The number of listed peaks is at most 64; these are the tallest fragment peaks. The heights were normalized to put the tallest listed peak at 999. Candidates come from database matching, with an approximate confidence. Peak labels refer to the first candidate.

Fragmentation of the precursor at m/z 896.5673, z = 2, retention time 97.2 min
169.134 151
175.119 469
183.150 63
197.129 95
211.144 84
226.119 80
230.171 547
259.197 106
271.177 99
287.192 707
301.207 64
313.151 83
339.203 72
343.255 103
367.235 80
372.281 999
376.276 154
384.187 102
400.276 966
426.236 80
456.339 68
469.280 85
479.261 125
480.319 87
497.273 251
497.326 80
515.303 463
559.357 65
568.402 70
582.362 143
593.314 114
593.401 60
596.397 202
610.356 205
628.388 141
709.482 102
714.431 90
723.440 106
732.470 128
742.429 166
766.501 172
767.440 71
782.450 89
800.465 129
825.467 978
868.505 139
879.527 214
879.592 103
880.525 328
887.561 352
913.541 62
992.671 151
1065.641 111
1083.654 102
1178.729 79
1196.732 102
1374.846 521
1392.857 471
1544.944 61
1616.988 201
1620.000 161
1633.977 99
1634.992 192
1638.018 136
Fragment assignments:
| m/z | ion |
|---|---|
| 372.28 | a2 |
| 400.28 | b2 |
| 287.19 | b1 |
| 230.17 | cleaved tag |
| 1392.86 | y13 |
| 175.12 | y1 |
| 887.56 | precursor-H2O^2+ |
| 596.40 | b4 |
| 766.50 | b6 |
| 992.67 | b8 |
| 169.13 | int(PV-CO) |
| 800.47 | y7 |
| 1065.64 | y10-H2O |
| 259.20 | a1 |
| 879.59 | b7 |
| 1083.65 | y10 |
| 709.48 | b5 |
| 1196.73 | y11 |
| 271.18 | y2-NH3 |
| 197.13 | int(PV) |
| 782.45 | y7-H2O |
| 480.32 | int(PVLGL) |
| 211.14 | int(IP) |
| 367.24 | int(PVLG) |
| 497.33 | b3 |
| 1178.73 | y11-H2O |
| 568.40 | a4 |
| 559.36 | y5 |
| 183.15 | int(IP-CO) |
| 913.54 | y8 |
| 593.40 | int(PVLGLL) |
Candidate sequences:
#1 (+229.16)-GIPVLGLLP(+15.99)QSALLR - moderate

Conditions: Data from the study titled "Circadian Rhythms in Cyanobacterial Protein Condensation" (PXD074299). Source organism: Synechococcus elongatus PCC 7942 = FACHB-805. Experimental condition: strain: PCC 7942; time: dusk; extract: soluble supernatant fraction. Digest: trypsin. Instrument used: Orbitrap Fusion Lumos. Fragmentation used: HCD.